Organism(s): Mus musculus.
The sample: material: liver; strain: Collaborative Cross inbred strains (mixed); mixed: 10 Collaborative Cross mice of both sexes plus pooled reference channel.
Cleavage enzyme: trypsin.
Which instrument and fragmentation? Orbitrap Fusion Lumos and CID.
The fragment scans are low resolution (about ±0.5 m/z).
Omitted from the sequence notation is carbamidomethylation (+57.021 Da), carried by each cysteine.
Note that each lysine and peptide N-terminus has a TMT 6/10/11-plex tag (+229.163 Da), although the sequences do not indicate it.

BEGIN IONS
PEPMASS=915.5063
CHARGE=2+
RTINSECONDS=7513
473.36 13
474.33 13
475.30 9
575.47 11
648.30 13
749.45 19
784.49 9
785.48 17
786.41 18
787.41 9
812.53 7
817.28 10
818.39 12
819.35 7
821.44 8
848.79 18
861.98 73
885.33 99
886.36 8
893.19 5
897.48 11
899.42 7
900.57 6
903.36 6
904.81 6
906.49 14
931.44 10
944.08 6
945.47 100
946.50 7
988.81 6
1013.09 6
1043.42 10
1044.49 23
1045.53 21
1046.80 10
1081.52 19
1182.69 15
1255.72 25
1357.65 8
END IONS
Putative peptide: ASFITPVPGGVGPMTVA
Confidence: good
Lower-ranked matches: none
PTMs: only the fixed ones
Molecular formula: C81[13C]4H137N18[15N]O23S
Calculated mass: 1828.9960 Da
Precursor mass error: +1.1 ppm
Share of listed intensity explained: 49%
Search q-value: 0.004
Measured neutral mass: 1828.998 Da
Stretches of unproven order: A1-I4, P6-V7, P8-V11, G12-A17
Annotation: y6 = 575.47; b4 = 648.30; b5 = 749.45; a6 = 818.39; y10 = 885.33; y10 isotope = 886.36; prec-H2O^2 = 906.49; b7 = 945.47; b7 isotope = 946.50; y12 = 1081.52; y13 = 1182.69; b11 = 1255.72